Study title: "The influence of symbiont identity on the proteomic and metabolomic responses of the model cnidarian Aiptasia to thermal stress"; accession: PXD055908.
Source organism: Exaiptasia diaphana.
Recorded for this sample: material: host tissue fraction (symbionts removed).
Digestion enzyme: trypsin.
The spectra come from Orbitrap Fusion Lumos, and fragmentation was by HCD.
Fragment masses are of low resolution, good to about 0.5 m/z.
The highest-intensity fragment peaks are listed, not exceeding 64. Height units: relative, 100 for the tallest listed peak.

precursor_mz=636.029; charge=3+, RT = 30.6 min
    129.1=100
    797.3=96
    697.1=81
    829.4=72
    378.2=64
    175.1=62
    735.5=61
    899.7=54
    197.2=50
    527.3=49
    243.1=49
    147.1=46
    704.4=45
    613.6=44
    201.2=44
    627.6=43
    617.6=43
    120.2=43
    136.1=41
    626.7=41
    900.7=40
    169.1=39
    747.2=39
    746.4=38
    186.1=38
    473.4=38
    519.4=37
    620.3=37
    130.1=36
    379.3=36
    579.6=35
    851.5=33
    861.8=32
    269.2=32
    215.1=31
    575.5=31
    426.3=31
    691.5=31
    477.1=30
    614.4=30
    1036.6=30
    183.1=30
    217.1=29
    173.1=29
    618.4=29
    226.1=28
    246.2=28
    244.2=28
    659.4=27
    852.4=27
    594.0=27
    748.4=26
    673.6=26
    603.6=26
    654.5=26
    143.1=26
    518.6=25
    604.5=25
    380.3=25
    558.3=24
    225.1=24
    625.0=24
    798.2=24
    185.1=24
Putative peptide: ANGATVSVGIHPSKVEIVK 0.99
Backbone bonds with an ion: 10 of 18; Protein match: KOW domain-containing protein (A0A913WPS7); Position in protein: 90-108; Species: Exaiptasia diaphana; Order not shown by the fragments: A1-N2, S7-G9, P12-I17
Explained peaks: 129.1 y1-H2O, 147.1 y1, 186.1 b2, 215.1 a3, 225.1 b3-H2O, 226.1 b3-NH3, 243.1 b3, 246.2 y2, 575.5 y10 2+, 697.1 y13 2+, 746.4 y14 2+, 797.3 y15 2+, 899.7 y8, 1036.6 y9